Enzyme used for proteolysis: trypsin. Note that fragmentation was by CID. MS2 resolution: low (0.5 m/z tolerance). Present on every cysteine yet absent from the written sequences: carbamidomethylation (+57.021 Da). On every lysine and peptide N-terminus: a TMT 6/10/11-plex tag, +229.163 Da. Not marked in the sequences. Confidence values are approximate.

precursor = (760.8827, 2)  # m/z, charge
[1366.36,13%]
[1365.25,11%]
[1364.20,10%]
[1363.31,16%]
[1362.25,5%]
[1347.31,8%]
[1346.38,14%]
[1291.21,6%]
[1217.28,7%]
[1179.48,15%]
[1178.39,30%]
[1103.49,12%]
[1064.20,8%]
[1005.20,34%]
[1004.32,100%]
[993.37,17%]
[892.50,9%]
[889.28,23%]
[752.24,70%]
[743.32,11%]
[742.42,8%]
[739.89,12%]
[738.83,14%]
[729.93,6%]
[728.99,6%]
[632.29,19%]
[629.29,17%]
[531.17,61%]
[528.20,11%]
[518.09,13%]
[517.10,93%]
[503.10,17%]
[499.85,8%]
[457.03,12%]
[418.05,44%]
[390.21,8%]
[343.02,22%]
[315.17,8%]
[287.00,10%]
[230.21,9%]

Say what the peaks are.
m/z 418.05: y3
m/z 517.10: y4
m/z 632.29: y5
m/z 993.37: y8
m/z 1064.20: y9
m/z 1178.39: y10
m/z 343.02: b1
m/z 457.03: b2
m/z 528.20: b3
m/z 629.29: b4
m/z 889.28: b6
m/z 1004.32: b7
m/z 1103.49: b8
m/z 1217.28: b9
m/z 1346.38: b10
m/z 287.00: y2-17
m/z 742.42: b5-18
m/z 315.17: a1
m/z 743.32: b5-17 or y6-18
m/z 518.09: y4 13C
m/z 1005.20: b7 13C
m/z 1179.48: y10 13C
m/z 1347.31: b10 13C

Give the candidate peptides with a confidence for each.
1. INATMEDVNER (99%)

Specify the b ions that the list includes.
b1, b2, b3, b4, b6, b7, b8, b9 and b10.

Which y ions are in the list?
y3, y4, y5, y8, y9 and y10.

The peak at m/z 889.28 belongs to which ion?
m/z: 889.28 | Ion: b6 | Description: the first 6 residues (INATME), charge 1+